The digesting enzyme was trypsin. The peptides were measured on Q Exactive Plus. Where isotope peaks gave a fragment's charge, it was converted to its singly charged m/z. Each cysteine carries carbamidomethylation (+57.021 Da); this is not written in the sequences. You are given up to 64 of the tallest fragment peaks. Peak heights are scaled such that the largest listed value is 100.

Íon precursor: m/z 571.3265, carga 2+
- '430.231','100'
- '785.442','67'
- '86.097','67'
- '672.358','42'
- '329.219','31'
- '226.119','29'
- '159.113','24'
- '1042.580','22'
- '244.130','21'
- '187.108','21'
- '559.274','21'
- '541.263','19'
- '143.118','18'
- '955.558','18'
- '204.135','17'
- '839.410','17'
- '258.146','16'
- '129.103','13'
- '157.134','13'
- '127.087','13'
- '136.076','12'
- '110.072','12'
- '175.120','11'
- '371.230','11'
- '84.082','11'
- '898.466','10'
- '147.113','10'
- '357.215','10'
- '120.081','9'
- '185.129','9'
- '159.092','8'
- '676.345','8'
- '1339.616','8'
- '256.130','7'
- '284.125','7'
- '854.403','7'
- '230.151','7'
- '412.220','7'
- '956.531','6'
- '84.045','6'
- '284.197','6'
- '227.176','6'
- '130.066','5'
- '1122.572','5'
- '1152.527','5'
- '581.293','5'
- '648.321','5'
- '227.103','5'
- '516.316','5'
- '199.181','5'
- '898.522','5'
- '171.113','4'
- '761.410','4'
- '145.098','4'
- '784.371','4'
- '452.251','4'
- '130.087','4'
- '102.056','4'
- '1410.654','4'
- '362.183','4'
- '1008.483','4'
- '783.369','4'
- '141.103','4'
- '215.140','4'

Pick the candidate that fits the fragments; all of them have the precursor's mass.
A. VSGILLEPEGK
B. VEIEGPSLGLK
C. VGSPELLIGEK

VSGILLEPEGK, candidate A. How many b and y ions match? 11 for A, 2 for B and 4 for C.

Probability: 0.99
Assignments: immonium E-H2O 84.05; immonium K-NH3 84.08; immonium L/I 86.10; immonium E 102.06; y1-H2O+ 129.10; y1-NH3+ 130.09; int GI-CO 143.12; y1+ 147.11; a2+ 159.11; int GI 171.11; b2+ 187.11; int IL-CO 199.18; y2+ 204.14; b3-H2O+ 226.12; int EP 227.10; int IL 227.18; b3+ 244.13; int SGI 258.15; int PEG 284.13; int GIL 284.20; a4+ 329.22; b4+ 357.22; int SGIL 371.23; y4-H2O+ 412.22; y4+ 430.23; y5-H2O+ 541.26; y5+ 559.27; y6+ 672.36; y7+ 785.44; y8+ 898.52; y10+ 1042.58